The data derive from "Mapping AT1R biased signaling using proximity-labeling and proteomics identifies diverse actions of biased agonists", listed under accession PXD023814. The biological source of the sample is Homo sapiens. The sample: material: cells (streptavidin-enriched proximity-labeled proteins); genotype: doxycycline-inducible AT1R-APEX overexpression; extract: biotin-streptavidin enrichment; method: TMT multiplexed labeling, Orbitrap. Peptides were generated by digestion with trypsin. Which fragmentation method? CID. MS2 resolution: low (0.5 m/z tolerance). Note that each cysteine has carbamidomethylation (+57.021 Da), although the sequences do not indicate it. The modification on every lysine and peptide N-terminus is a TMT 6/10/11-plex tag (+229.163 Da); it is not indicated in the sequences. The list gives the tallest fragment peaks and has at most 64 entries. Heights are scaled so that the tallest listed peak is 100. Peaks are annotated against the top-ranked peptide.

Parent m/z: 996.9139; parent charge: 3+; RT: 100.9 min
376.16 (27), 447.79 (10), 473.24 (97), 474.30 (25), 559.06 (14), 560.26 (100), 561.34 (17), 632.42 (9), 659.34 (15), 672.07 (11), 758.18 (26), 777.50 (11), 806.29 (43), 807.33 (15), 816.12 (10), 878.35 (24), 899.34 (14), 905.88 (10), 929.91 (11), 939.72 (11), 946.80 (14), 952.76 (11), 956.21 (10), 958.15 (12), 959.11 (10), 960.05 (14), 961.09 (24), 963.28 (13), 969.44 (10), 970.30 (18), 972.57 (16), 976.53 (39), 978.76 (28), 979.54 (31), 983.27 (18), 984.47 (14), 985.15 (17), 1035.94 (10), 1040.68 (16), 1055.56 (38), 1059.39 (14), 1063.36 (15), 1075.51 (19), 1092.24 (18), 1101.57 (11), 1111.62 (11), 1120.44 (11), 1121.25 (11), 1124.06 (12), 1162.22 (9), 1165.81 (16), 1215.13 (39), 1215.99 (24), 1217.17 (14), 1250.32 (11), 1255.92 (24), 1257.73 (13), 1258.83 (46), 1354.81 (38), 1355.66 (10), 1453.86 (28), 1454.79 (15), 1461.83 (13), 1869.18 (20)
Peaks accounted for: y1 = 376.16, y2 = 473.24, y3 = 560.26, y4 = 659.34, y5 = 806.29, y7 = 976.53, b6 = 899.34, b8 = 1055.56, b11 = 1354.81, b12 = 1453.86, b15 2+ = 878.35, b20 2+ = 1092.24, b21 2+ = 1165.81, b22 2+ = 1215.13, b23 2+ = 1258.83, y2 13C = 474.30, y3 13C = 561.34, y5 13C = 807.33, b11 13C = 1355.66, b12 13C = 1454.79
Rank 1: EISLLNGVSLVVGNMIGSGIFVSPK
How sure: 99%
Modified residues: only the fixed ones; Calculated monoisotopic mass: 2987.7135 Da; Precursor mass error: +2.1 ppm; Bonds covered: 11 of 24; From protein: Y+L amino acid transporter 2 (SLC7A6, Q92536); Species: Homo sapiens; Neutral mass: 2987.720 Da